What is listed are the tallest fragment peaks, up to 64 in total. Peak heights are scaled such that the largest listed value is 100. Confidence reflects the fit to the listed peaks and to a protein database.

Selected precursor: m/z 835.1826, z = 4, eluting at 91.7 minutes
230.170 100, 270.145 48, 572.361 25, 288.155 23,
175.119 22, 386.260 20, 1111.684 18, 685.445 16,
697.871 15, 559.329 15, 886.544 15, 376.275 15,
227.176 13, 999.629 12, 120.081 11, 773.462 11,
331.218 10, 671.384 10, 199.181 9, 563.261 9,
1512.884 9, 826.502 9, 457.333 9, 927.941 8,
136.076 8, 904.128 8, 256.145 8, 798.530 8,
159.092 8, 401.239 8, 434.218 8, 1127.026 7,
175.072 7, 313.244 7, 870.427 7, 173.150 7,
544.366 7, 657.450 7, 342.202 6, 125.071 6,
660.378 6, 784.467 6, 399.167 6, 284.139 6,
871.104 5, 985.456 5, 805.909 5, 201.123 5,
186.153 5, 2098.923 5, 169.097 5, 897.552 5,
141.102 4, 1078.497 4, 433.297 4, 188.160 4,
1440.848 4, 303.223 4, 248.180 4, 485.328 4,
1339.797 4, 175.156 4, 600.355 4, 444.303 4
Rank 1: SSILLDVK(+229.16)PWDDETDMTK(+229.16)LEEC(+57.02)VR
Assignment confidence: almost certain
Modified residues: a TMT 6/10/11-plex tag on K8, a TMT 6/10/11-plex tag on K18 and carbamidomethylation on C22; Formula: C139[13C]8H239N33[15N]2O48S2; Monoisotopic mass: 3336.6987 Da; Explained intensity: 50%; Bond coverage: 13 of 23; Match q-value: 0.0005; Neutral mass: 3336.701 Da
Annotated peaks: 159.092 -> W immonium, 175.072 -> b(2)+, 175.119 -> y(1)+, 230.170 -> tag ion, 270.145 -> b(3)-H2O+, 288.155 -> b(3)+, 342.202 -> internal-LLD, 399.167 -> internal-PWD, 401.239 -> b(4)+, 434.218 -> y(3)+, 563.261 -> y(4)+, 572.361 -> internal-DVK(+229.16), 685.445 -> internal-LDVK(+229.16), 697.871 -> y(9)++, 805.909 -> y(11)++, 870.427 -> y(12)++, 927.941 -> y(13)++, 985.456 -> y(14)++, 1078.497 -> y(15)++, 1127.026 -> y(16)++

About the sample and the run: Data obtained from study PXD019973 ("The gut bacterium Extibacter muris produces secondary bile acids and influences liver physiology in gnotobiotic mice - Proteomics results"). Organism of origin: Mus musculus. Sample details: material: liver. The enzyme used for digestion was trypsin. The experiment used Q Exactive HF as its mass spectrometer.